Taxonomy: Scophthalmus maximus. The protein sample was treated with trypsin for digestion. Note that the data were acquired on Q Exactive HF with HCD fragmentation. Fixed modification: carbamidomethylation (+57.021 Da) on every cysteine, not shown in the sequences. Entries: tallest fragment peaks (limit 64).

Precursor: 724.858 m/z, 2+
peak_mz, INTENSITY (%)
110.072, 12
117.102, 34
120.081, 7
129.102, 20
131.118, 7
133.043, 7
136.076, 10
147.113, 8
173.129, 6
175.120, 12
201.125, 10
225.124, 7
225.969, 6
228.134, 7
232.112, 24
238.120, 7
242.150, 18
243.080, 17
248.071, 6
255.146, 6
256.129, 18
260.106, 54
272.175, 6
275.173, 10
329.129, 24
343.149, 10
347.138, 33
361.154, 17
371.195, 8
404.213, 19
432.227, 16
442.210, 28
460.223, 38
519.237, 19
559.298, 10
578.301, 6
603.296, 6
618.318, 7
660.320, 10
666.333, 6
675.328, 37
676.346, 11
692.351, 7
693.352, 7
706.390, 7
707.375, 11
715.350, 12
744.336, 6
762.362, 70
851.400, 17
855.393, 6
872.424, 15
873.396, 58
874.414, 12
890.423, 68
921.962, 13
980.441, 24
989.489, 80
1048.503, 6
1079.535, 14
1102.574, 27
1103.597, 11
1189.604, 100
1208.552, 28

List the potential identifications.
VCSLVQSGVDEGAK - 0.99

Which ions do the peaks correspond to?
147.11,y1
275.17,y3
404.21,y4
519.24,y5
675.33,y7
762.36,y8
890.42,y9
989.49,y10
1102.57,y11
1189.60,y12
260.11,b2
347.14,b3
460.22,b4
559.30,b5
129.10,y1-H2O
201.13,y2-NH3
873.40,y9-NH3
329.13,b3-H2O
442.21,b4-H2O
232.11,a2
432.23,a4
228.13,internal VQ
248.07,internal CS
361.15,internal CSL
133.04,immonium C(cam)

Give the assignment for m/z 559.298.
The signal at m/z 559.298 corresponds to b5, namely the first 5 residues (VCSLV), charge 1+.

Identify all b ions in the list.
b2, b3, b4 and b5.

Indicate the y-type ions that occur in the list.
y1, y3, y4, y5, y7, y8, y9, y10, y11 and y12.

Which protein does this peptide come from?
Methylmalonate-semialdehyde/malonate-semialdehyde dehydrogenase [acylating], mitochondrial (ALDH6A1, A0A8D2ZRA8), residues 373 to 386 (shared; other genes: 2).